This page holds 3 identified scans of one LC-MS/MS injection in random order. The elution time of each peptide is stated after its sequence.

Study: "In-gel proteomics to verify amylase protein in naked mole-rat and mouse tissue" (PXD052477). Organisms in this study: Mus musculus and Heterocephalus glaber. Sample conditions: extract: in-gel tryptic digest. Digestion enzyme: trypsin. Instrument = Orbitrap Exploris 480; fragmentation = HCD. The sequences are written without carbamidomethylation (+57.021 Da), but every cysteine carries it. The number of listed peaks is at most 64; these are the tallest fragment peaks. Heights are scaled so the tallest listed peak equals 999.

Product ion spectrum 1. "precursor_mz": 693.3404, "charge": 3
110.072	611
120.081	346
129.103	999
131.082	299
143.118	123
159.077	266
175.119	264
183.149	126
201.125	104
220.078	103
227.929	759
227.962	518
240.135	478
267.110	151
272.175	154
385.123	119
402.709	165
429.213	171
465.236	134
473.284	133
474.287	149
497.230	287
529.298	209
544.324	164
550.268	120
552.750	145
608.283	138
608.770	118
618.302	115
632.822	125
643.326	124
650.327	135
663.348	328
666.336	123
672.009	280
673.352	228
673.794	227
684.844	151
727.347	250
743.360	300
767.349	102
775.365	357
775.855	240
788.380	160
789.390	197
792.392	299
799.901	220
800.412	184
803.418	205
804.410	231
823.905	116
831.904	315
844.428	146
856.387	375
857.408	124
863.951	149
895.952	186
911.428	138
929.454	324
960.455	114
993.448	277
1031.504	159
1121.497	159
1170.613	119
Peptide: SAEKLWELQHEIEM(ox)YR, probability 0.99
Annotated peaks: 110.07 immonium H, 131.08 a2+, 159.08 b2+, 175.12 y1+, 429.21 int(LWE), 497.23 y7++, 529.30 b5+, 552.75 y8-NH3++, 663.35 y5-CH4SO+, 672.01 p-CH4SO+++, 727.35 y5+, 743.36 y11-CH4SO++, 775.37 y11++, 792.39 y6-CH4SO+, 799.90 y12-CH4SO++, 831.90 y12++, 844.43 b7+, 856.39 y6+, 863.95 y13-CH4SO++, 895.95 y13++, 929.45 y7-CH4SO+, 993.45 y7+, 1121.50 y8+
Elution time: 42.5 minutes

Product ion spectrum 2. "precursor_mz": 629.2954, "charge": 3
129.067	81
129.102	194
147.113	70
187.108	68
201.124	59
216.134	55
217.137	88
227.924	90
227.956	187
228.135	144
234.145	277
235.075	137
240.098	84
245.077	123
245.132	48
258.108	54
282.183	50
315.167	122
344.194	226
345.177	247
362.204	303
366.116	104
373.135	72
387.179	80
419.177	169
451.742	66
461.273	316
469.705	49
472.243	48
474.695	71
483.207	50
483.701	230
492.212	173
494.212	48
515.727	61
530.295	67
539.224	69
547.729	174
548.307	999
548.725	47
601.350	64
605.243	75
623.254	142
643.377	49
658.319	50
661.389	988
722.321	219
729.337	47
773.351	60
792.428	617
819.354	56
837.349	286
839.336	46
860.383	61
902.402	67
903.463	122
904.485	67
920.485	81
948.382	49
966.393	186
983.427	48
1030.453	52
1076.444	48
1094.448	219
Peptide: M(ox)SMKEVDEQMLSVQSK, probability 0.99
Annotated peaks: 129.10 y1-H2O+, 147.11 y1+, 187.11 int(SV), 201.12 int(LS), 216.13 y2-H2O+, 217.14 int(ML-CO), 228.14 int(VQ), 234.15 y2+, 235.08 b2+, 240.10 int(EQ-H2O), 245.08 int(DE), 245.13 int(ML), 258.11 int(EQ), 315.17 int(SVQ), 344.19 y3-H2O+, 345.18 y3-NH3+, 362.20 y3+, 366.12 b3+, 373.14 int(DEQ), 419.18 b7++, 451.74 y8-H2O++, 461.27 y4+, 472.24 int(KEVD), 474.70 b8-H2O++, 483.70 b8++, 494.21 b4+, 530.30 y5-H2O+, 547.73 b9++, 548.31 y5+, 605.24 b5-H2O+, 623.25 b5+, 643.38 y6-H2O+, 658.32 b6-CH4SO+, 661.39 y6+, 722.32 b6+, 773.35 b7-CH4SO+, 792.43 y7+, 837.35 b7+, 903.46 y8-NH3+, 920.49 y8+, 948.38 b8-H2O+, 966.39 b8+, 1030.45 b9-CH4SO+, 1076.44 b9-H2O+, 1094.45 b9+
Elution time: 33.5 minutes

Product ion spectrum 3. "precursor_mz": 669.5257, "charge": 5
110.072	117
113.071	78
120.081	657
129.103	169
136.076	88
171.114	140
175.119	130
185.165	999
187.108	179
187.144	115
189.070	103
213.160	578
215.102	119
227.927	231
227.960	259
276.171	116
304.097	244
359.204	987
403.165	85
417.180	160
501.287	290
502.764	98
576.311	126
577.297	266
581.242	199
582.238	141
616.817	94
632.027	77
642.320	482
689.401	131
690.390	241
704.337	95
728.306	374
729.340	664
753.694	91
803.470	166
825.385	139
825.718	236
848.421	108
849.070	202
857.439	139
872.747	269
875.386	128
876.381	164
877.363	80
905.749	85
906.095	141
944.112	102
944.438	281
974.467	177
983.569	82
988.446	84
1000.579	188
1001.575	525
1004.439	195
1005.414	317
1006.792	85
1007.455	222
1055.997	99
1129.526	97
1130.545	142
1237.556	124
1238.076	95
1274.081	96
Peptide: IVIGMDVAASEFYHDGKYDLDFKSPADPSR, probability 0.99
Annotated peaks: 110.07 immonium H, 120.08 immonium F, 136.08 immonium Y, 171.11 int(IG), 175.12 y1+, 185.17 a2+, 187.11 int(DV-CO), 189.07 int(GM), 213.16 b2+, 215.10 int(DV), 276.17 int(FK), 304.10 int(GMD), 359.20 y3+, 403.17 int(GMDV), 417.18 int(IGMD), 502.76 y9++, 616.82 y11++, 642.32 y6+, 704.34 y18+++, 729.34 y7+, 825.39 y21+++, 825.72 y21+++ iso1, 848.42 y15++, 849.07 y22+++, 857.44 y8+, 872.75 y23+++, 905.75 y24+++, 944.11 y25+++, 944.44 y25+++ iso1, 974.47 y17++, 1006.79 y27+++, 1056.00 y18++, 1129.53 y19++, 1237.56 y21++
Elution time: 46.1 minutes